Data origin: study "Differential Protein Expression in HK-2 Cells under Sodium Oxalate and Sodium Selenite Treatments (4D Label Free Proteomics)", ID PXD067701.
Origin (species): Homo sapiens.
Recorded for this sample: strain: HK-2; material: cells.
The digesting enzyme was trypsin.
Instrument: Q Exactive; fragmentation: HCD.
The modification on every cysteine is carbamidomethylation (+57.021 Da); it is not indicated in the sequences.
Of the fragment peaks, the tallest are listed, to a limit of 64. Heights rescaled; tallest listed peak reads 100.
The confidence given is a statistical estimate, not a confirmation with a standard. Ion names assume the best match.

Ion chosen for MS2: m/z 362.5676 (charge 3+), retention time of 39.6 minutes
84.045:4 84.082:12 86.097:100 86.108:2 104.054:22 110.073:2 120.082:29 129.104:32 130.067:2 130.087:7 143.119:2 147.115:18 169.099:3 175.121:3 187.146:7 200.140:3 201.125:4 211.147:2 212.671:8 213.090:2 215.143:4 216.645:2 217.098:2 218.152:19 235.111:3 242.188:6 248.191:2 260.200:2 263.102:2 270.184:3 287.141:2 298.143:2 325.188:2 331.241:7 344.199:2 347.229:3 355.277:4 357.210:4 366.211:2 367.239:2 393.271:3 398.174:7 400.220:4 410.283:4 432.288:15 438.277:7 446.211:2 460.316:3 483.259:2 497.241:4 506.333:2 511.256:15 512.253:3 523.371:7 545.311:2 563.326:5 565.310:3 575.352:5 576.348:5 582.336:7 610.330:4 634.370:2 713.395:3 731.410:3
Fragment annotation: 147.12 y1 +K; 218.15 y2 +A; 331.24 y3 +I; 432.29 y4 +T; 216.65 y4^2; 563.33 y5 +M; 634.37 y6 +A; 731.41 y7 +P; 366.21 y7^2; 242.19 b2 +LK; 355.28 b3 +I; 523.37 b5 +PA; 129.10 y1-H2O; 130.09 y1-NH3; 200.14 y2-H2O; 201.13 y2-NH3; 545.31 y5-H2O; 713.40 y7-H2O; 357.21 y7-H2O^2; 506.33 b5-NH3; 169.10 internal PA; 187.15 internal TI-CO; 211.15 internal IP; 215.14 internal TI; 410.28 internal KIPA; 84.08 imm. K-NH3; 86.10 imm. L/I; 104.05 imm. M
Proposed peptides:
* LKIPAMTIAK 99%
Molecular formula: C50H92N12O12S | Error: +12.1 ppm | Intensity explained: 66% | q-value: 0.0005 | Protein's organism: Homo sapiens | Precursor neutral mass: 1084.681 Da | Order not fixed by the main ion series: L1-K2